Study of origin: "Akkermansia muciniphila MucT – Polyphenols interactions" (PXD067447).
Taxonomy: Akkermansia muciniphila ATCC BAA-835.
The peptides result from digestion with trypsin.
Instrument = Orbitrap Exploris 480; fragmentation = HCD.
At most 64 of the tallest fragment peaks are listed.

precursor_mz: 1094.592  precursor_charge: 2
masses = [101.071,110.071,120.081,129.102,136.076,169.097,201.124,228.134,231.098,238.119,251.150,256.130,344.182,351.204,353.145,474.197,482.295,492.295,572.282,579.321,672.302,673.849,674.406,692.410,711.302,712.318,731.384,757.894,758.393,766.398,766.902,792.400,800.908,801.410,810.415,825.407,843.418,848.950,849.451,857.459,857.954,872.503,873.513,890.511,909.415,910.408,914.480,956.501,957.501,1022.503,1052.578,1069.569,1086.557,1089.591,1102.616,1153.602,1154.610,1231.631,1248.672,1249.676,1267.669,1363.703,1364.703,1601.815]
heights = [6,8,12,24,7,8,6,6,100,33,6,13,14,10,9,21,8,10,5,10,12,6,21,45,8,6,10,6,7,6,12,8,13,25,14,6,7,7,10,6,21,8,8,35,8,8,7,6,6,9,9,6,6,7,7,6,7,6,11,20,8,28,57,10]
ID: HLQLSLPTPNFDPASIIIPD
Reliability: almost certain, 99%
Other possibilities: n/a
Modifications: none; Elemental formula: C101H158N24O30; Monoisotopic mass: 2187.1576 Da; Bond coverage: 10 of 19; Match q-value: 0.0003; Source protein: Nudix hydrolase domain-containing protein (Amuc_0467, B2UNT5); Protein's organism: Akkermansia muciniphila; Stretches of unproven order: H1-L2, Q3-L4, P7-T8, P9-F11, P13-A14, S15-I17, P19-D20
Peaks accounted for: 101.071 (imm Q), 110.071 (imm H), 120.081 (imm F), 169.097 (internal-PA), 201.124 (internal-LS), 231.098 (y2), 238.119 (internal-PAS-H2O), 251.150 (b2), 256.130 (internal-PAS), 344.182 (y3), 474.197 (internal-PNFD), 482.295 (internal-PASII), 492.295 (b4), 579.321 (b5), 672.302 (internal-PTPNFD), 692.410 (b6), 766.398 (b14^2), 800.908 (b15-H2O^2), 857.459 (b16-H2O^2), 872.503 (b8-H2O), 873.513 (b8-H2O isotope), 890.511 (b8), 914.480 (b17-NH3^2), 1248.672 (b11), 1363.703 (b12)